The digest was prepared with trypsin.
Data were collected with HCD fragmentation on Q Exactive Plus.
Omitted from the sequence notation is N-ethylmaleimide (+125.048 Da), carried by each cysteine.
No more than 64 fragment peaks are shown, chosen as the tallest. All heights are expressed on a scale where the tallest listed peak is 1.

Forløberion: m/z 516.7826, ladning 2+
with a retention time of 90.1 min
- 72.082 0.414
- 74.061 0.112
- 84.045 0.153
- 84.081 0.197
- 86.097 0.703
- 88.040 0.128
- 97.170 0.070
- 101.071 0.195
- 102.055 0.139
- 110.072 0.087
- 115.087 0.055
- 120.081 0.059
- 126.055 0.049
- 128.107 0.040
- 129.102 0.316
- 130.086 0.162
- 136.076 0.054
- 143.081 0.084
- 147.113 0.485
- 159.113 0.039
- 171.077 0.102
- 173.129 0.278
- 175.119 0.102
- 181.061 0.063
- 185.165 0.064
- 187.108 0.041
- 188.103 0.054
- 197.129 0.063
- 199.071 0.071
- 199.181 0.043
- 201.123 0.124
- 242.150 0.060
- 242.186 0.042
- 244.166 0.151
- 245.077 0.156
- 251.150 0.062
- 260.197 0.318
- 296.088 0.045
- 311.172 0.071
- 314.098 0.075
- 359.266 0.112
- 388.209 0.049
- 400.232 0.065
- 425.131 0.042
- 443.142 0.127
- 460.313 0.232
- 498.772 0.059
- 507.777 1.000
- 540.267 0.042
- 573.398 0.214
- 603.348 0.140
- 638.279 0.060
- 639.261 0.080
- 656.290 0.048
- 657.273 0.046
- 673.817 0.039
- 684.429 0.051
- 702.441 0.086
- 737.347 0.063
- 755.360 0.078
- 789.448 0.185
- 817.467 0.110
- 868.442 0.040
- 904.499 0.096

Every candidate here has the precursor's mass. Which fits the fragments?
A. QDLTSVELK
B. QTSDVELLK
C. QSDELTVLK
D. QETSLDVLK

C, sequence QSDELTVLK.

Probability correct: 99%
Explained peaks: 72.082 Imm-V, 74.061 Imm-T, 84.045 Imm-E-18, 84.081 Imm-K-17, 86.097 Imm-L/I, 88.040 Imm-D, 101.071 a1, 102.055 Imm-E, 129.102 y1-18, 130.086 y1-17, 147.113 y1, 173.129 internal TV-28, 188.103 a2, 199.071 b2-17, 201.123 internal TV, 242.186 y2-18, 245.077 internal DE, 260.197 y2, 314.098 b3-17, 359.266 y3, 400.232 y7-18^2, 443.142 b4-17, 460.313 y4, 507.777 precursor-18^2, 573.398 y5, 656.290 b6-18, 657.273 b6-17, 684.429 y6-18, 702.441 y6, 755.360 b7-18, 817.467 y7, 868.442 b8-18, 904.499 y8